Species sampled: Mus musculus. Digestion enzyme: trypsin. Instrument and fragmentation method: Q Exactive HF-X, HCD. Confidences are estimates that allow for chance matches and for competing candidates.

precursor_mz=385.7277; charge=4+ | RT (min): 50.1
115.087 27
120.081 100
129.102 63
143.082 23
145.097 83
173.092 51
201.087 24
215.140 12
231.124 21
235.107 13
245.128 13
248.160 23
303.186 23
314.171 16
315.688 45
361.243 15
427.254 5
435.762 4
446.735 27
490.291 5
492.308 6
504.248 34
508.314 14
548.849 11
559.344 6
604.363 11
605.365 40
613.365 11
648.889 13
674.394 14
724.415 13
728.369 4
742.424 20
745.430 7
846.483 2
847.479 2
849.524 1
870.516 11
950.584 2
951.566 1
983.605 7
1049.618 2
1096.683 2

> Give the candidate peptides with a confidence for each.
ATAAELLKHPFLTK (prob. 99%)

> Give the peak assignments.
internal AA-CO (115.087), F immonium (120.081), y(1)-H2O (129.102), internal AA (143.082), a(2) (145.097), b(2) (173.092), internal AE (201.087), internal LT (215.140), internal PF (245.128), y(2) (248.160), y(5) 2+ (303.186), internal AEL (314.171), y(3) (361.243), y(7)-NH3 2+ (427.254), y(7) 2+ (435.762), y(13) 3+ (490.291), y(8) 2+ (492.308), y(4) (508.314), y(9) 2+ (548.849), y(10)-H2O 2+ (604.363), y(5) (605.365), y(10) 2+ (613.365), y(11) 2+ (648.889), y(6)-H2O (724.415), y(6) (742.424), y(7) (870.516), y(8) (983.605), y(9) (1096.683)